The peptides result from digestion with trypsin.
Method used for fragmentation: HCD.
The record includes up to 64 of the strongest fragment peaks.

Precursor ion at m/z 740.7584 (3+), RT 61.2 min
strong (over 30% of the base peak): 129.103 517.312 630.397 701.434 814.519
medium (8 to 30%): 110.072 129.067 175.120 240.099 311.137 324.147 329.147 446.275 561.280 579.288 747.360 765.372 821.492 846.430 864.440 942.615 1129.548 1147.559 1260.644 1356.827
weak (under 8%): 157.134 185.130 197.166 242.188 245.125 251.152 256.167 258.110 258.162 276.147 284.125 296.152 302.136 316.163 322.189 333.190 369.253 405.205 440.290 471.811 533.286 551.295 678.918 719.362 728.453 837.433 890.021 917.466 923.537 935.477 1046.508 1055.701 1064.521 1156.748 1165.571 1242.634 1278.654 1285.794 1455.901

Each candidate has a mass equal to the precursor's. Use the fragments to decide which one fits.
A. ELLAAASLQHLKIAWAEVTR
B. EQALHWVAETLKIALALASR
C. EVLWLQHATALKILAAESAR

Option B.

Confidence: 0.99
Annotation:
| m/z | ion |
|---|---|
| 110.072 | immonium H |
| 157.134 | int. AL-CO |
| 175.120 | y1 |
| 185.130 | int. AL |
| 240.099 | b2-H2O |
| 242.188 | int. LK |
| 245.125 | y2-NH3 |
| 251.152 | int. LH |
| 256.167 | int. ALA |
| 258.110 | b2 |
| 284.125 | int. AET-H2O |
| 296.152 | int. HW-CO |
| 302.136 | int. AET |
| 311.137 | b3-H2O |
| 316.163 | y3-NH3 |
| 322.189 | int. ALH |
| 324.147 | int. HW |
| 329.147 | b3 |
| 333.190 | y3 |
| 369.253 | int. IALA |
| 446.275 | y4 |
| 471.811 | y9++ |
| 517.312 | y5 |
| 551.295 | a5 |
| 561.280 | b5-H2O |
| 579.288 | b5 |
| 630.397 | y6 |
| 678.918 | y13++ |
| 701.434 | y7 |
| 728.453 | y14++ |
| 747.360 | b6-H2O |
| 765.372 | b6 |
| 814.519 | y8 |
| 821.492 | y15++ |
| 846.430 | b7-H2O |
| 864.440 | b7 |
| 890.021 | y16++ |
| 917.466 | b8-H2O |
| 935.477 | b8 |
| 942.615 | y9 |
| 1046.508 | b9-H2O |
| 1055.701 | y10 |
| 1064.521 | b9 |
| 1147.559 | b10-H2O |
| 1156.748 | y11 |
| 1165.571 | b10 |
| 1260.644 | b11-H2O |
| 1278.654 | b11 |
| 1285.794 | y12 |
| 1356.827 | y13 |
| 1455.901 | y14 |